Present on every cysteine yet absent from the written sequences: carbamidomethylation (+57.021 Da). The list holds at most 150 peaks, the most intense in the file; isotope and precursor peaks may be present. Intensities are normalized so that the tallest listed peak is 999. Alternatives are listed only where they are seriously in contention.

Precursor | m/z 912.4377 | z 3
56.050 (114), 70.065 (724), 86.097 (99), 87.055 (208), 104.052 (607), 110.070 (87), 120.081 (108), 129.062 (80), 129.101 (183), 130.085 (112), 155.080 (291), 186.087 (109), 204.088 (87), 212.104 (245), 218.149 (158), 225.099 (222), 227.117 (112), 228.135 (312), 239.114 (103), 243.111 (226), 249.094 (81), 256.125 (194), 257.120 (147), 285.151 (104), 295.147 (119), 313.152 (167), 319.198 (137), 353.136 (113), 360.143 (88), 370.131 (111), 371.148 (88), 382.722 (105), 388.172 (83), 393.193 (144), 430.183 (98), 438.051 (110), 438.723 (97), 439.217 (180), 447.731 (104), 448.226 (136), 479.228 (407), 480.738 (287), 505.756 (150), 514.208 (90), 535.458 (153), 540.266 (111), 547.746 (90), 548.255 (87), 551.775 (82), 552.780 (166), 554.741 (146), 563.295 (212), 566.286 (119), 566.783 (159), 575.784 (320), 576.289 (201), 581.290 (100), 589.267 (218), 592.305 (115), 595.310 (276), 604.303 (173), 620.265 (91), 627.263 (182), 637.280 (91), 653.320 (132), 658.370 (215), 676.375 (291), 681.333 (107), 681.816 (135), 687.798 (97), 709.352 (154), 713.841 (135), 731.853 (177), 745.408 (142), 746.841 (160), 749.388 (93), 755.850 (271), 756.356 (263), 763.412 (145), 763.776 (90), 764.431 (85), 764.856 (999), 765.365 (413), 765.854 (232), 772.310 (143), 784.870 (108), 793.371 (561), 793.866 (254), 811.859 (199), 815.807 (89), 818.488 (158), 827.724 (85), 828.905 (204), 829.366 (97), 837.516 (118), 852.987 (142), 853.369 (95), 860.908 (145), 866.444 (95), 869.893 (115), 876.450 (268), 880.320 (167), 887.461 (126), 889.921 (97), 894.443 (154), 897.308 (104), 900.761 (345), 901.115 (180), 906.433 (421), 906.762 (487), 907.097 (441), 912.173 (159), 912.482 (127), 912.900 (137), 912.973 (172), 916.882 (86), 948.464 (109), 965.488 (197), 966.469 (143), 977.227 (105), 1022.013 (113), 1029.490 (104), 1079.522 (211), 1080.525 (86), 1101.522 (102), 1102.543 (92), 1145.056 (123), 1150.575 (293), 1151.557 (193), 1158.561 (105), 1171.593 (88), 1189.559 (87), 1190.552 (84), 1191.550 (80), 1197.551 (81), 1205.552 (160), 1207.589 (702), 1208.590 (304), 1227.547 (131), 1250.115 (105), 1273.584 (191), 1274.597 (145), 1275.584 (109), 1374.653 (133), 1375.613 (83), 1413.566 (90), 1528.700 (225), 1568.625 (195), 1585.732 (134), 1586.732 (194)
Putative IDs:
- HTGPGILSMANAGPGTN[+0.9840]GSQFFICTAK (98%)
Formula: C118H183N33O38S2 | Monoisotopic mass: 2734.2843 Da | Intensity explained: 55% | Neutral mass: 2734.291 Da | Residues the ladder does not order: H1-T2, G3-P4, G5-I6, P14-G15, S19-F22, A26-K27
Peak assignments: 70.065 Imm-P | 86.097 Imm-L/I | 87.055 Imm-N | 104.052 Imm-M | 110.070 Imm-H | 120.081 Imm-F | 129.101 y1-H2O+ | 130.085 y1-NH3+ | 155.080 int GP | 186.087 int AN | 212.104 int GPG | 218.149 y2+ | 239.114 b2+ | 243.111 int NAG | 313.152 int TGPG | 319.198 y3+ | 393.193 b4+ | 438.723 b9-H2O++ | 447.731 b9++ | 479.228 y4+ | 540.266 b11++ | 563.295 b6+ | 566.783 b12-H2O++ | 575.784 b12++ | 576.289 b12++ isotope | 592.305 y5+ | 604.303 b13++ | 658.370 b7-H2O+ | 676.375 b7+ | 681.333 b15++ | 731.853 b16++ | 745.408 b8-H2O+ | 755.850 y14-H2O++ | 756.356 y14-H2O++ isotope | 763.412 b8+ | 764.856 y14++ | 765.365 y14++ isotope | 784.870 y15-NH3++ | 793.371 y15++ | 793.866 y15++ isotope | 876.450 b9-H2O+ | 894.443 b9+ | 906.433 precursor-H2O+++ | 906.762 precursor-H2O+++ isotope | 907.097 precursor-H2O+++ 2nd isotope | 965.488 b10+ | 1079.522 b11+ | 1080.525 b11+ isotope | 1101.522 y9+ | 1150.575 b12+ | 1158.561 y10+ | 1189.559 b13-H2O+ | 1190.552 b13-H2O+ isotope | 1191.550 b13-H2O+ 2nd isotope | 1207.589 b13+ | 1208.590 b13+ isotope | 1273.584 y11+ | 1274.597 y11+ isotope | 1374.653 y12+ | 1528.700 y14+ | 1585.732 y15+ | 1586.732 y15+ isotope

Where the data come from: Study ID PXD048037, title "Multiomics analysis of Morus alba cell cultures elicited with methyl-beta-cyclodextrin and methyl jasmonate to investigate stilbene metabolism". This sample is of Morus alba origin. Digestion of the proteins employed trypsin. The spectra come from 6550 iFunnel Q-TOF LC/MS, and fragmentation was by CID.